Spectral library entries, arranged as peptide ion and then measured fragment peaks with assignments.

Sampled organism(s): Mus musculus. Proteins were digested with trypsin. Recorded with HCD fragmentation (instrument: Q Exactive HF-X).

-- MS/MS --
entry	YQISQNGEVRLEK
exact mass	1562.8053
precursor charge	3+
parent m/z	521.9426
Peak	mz	height	Ion
1	244.166	100
2	800.478	78
3	136.076	63	Imm-Y
4	687.393	56
5	772.484	52
6	129.102	27	y1-H2O
7	120.081	24
8	540.326	24
9	147.113	19	y1
10	292.129	18	b2
11	181.097	18
12	226.155	15
13	580.307	14	y10^2+
14	944.510	11	y8
15	235.144	11
16	636.846	11	y11^2+
17	659.403	10
18	780.428	9
19	130.086	9	y1-NH3
20	301.059	9
21	816.424	9
22	200.140	8
23	830.470	8	y7
24	300.061	8
25	579.282	8	b10-H2O^2+
26	692.369	7	y12-NH3^2+
27	270.666	6
28	216.098	6
29	684.360	5
30	217.292	5
31	299.061	5
32	275.103	5	b2-NH3
33	147.044	5
34	465.239	5
35	610.321	5
36	628.342	4	y11-NH3^2+
37	528.284	4	y9-NH3^2+
38	263.140	4
39	571.797	4	y10-NH3^2+
40	644.411	4	y5
Match confidence: 99%

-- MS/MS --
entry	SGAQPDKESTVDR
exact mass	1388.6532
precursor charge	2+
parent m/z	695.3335
Peak	mz	height	Ion
1	1046.510	100	y9
2	233.125	33
3	495.258	31
4	579.279	28	y10-NH3^2+
5	175.119	26	y1
6	216.098	25	b3
7	523.758	25	y9^2+
8	332.194	23
9	344.155	22	b4
10	129.102	19
11	200.104	18	internal AQ
12	596.305	15
13	706.339	14	y6
14	834.428	12	y7
15	349.151	11
16	145.061	11	b2
17	101.071	11	Imm-Q
18	686.835	11	parent-H2O^2+ 13C
19	258.145	11	internal KE
20	577.294	11	y5
21	677.383	9
22	678.363	9
23	578.782	9	y10-H2O^2+
24	238.119	8
25	686.334	8	parent-H2O^2+
26	136.076	7
27	171.076	7
28	872.420	7
29	949.453	7	y8
30	257.162	6
31	408.175	6
32	478.236	6
33	275.172	6
34	147.112	6
35	651.334	6
36	257.126	6	internal GAQ
37	421.205	6
38	341.183	6	internal PDK
39	549.271	6
40	1048.617	5
Match confidence: 99%